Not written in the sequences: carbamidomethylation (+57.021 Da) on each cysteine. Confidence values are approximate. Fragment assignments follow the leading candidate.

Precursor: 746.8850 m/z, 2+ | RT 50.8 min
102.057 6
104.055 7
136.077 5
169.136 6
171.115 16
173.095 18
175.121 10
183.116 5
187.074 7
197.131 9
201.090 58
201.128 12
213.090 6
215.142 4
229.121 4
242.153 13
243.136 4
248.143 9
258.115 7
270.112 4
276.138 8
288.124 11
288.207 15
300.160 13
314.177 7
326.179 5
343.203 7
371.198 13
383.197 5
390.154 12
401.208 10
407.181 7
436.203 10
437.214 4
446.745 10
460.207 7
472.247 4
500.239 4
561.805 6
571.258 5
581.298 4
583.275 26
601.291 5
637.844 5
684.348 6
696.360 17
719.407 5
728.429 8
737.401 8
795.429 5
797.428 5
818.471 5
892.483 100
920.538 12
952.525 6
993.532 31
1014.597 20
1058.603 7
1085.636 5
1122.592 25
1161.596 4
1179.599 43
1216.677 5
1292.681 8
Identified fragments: 892.483 (y7); 201.090 (b2); 1179.599 (y10); 993.532 (y8); 583.275 (y4); 173.095 (a2); 696.360 (y5); 171.115 (internal IG); 300.160 (internal EIG); 371.198 (b4); 288.124 (internal GET); 436.203 (y3); 175.121 (y1); 401.208 (internal IGET); 446.745 (y7^2); 197.131 (internal PV); 1292.681 (y11); 314.177 (b3); 343.203 (a4); 187.074 (internal GE); 169.136 (internal PV-28); 102.057 (imm. E); 601.291 (b6); 795.429 (y6); 637.844 (y11-18^2); 581.298 (y10-18^2); 472.247 (a5); 1161.596 (y10-18); 270.112 (internal GET-18); 215.142 (internal EI-28); 243.136 (internal EI); 500.239 (b5)
Rank 1: AEIGETPVIFTCR
ID confidence: firm, 99%
Calculated monoisotopic mass: 1491.7392 Da
Error: +10.9 ppm
Bonds covered: 10 of 12
Species: Brochothrix thermosphacta
Measured neutral mass: 1491.755 Da
Residues whose order the peaks leave open: A1-E2, T11-C12

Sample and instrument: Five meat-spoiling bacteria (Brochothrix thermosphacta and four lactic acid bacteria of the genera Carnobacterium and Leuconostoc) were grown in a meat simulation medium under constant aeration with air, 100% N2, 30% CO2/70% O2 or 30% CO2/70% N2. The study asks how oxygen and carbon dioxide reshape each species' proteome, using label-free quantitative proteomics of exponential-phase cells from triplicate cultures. Sample conditions: material: bacterial cells; medium: meat simulation medium; time: exponential growth phase. enzyme=trypsin. The instrument was Q Exactive HF-X, and the fragmentation method was HCD.